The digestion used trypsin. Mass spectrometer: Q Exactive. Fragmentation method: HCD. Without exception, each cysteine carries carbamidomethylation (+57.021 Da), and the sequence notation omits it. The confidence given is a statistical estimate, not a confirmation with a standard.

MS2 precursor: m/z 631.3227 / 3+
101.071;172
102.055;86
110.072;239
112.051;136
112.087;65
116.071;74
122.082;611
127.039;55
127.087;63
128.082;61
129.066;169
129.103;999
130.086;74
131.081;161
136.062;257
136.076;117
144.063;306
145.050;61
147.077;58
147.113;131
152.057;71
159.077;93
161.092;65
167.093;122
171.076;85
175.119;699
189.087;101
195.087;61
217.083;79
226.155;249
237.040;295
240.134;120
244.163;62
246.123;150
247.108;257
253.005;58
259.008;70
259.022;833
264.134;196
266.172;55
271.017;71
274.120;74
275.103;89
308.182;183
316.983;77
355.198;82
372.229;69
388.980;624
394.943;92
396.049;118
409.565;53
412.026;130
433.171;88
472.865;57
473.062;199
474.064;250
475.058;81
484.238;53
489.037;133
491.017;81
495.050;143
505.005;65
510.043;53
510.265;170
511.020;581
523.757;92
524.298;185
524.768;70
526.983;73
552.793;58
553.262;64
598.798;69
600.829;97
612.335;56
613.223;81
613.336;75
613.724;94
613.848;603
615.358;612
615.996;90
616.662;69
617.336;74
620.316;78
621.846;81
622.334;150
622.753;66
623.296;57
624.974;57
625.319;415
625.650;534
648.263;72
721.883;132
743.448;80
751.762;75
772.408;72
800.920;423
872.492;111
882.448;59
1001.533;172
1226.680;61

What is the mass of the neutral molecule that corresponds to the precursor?
With 1.00728 as the proton mass, (m/z − 1.00728) × 3 = 1890.946 Da.

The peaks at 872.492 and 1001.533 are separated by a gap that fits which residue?
Here the gap is 129.041, a match for glutamate (E) with its residue mass of 129.043.

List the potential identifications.
QYGTSEPKEEKPNTKR
Estimated probability: 0.99

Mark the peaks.
101.071: a1, 102.055: immonium E, 112.087: immonium R-NH3, 136.076: immonium Y, 175.119: y1, 264.134: a2, 274.120: b2-H2O, 275.103: b2-NH3, 308.182: y5^2, 355.198: int. EPK, 372.229: y6^2, 433.171: b4-NH3, 484.238: int. EPKE, 612.335: int. PKEEK, 613.848: y10^2, 615.358: y5, 625.319: precursor-H2O^3, 625.650: precursor-NH3^3, 648.263: b6-H2O, 721.883: y12^2, 743.448: y6, 772.408: y13^2, 800.920: y14^2, 872.492: y7, 882.448: y15^2, 1001.533: y8, 1226.680: y10

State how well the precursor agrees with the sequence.
The theoretical value, m/z 631.3218, yields a relative error of +1.4 ppm.

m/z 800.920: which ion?
That's y14^2 at m/z 800.920, in other words the last 14 residues (GTSEPKEEKPNTKR), charge 2+.

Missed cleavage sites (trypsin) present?
2 found, after K8 and K15.